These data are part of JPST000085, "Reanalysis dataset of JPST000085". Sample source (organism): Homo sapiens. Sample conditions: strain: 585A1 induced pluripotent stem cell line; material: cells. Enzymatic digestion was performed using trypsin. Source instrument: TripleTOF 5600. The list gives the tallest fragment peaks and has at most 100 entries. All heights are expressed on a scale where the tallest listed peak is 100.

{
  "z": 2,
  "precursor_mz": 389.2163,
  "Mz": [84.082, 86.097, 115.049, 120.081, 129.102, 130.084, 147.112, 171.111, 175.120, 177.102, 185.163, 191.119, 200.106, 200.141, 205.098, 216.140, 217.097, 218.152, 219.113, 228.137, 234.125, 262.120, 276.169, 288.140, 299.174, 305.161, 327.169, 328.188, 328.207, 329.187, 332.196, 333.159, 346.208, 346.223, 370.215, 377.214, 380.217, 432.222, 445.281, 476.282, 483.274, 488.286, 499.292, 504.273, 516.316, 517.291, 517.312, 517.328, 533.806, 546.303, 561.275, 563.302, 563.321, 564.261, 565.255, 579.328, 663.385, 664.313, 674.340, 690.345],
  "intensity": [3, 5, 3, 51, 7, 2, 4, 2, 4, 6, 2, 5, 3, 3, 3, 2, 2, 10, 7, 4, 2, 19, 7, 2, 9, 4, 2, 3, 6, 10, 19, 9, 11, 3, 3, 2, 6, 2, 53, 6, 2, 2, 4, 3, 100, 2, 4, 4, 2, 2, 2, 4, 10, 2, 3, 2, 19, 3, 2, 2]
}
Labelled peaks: 147.112 y1, 218.152 y2, 346.208 y3, 445.281 y4, 516.316 y5, 663.385 y6, 332.196 y6^2, 115.049 b2, 262.120 b3, 333.159 b4, 432.222 b5, 129.102 y1-H2O, 130.084 y1-NH3, 200.141 y2-H2O, 329.187 y3-NH3, 499.292 y5-NH3, 234.125 a3, 305.161 a4, 380.217 precursor-H2O^2, 177.102 int. GF-CO, 191.119 int. FA-CO, 200.106 int. QA, 205.098 int. GF, 219.113 int. FA, 228.137 int. VQ, 299.174 int. AVQ, 84.082 imm K-NH3, 120.081 imm F
Ranking:
* GGFAVQAK, probability 0.99
PTMs: none; Elemental formula: C35H56N10O10; Matched intensity: 79%; Bond coverage: 6 of 7; Precursor neutral mass: 776.418 Da; Stretches of unproven order: none